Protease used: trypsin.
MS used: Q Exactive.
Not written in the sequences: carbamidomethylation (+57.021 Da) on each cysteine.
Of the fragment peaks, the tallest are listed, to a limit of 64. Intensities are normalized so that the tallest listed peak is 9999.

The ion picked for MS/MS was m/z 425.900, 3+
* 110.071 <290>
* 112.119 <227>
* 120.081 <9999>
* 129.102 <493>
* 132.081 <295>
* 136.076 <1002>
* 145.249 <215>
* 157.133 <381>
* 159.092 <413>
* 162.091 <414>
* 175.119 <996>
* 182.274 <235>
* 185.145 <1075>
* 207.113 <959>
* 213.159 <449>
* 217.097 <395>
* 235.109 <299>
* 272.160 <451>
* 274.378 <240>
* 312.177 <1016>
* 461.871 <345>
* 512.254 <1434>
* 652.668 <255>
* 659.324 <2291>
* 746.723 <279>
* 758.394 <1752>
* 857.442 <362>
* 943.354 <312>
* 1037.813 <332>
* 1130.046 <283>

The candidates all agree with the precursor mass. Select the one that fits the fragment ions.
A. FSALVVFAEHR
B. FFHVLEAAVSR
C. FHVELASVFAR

A fits best. For the b and y ions, the match counts are 6 for A, 1 for B and 1 for C.

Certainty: 99%
Ions assigned:
- y1, 175.119
- y2, 312.177
- y4, 512.254
- y5, 659.324
- y6, 758.394
- b2, 235.109
- b2-H2O, 217.097
- a2, 207.113
- internal-LV, 213.159
- internal-SAL, 272.160
- imm H, 110.071
- imm F, 120.081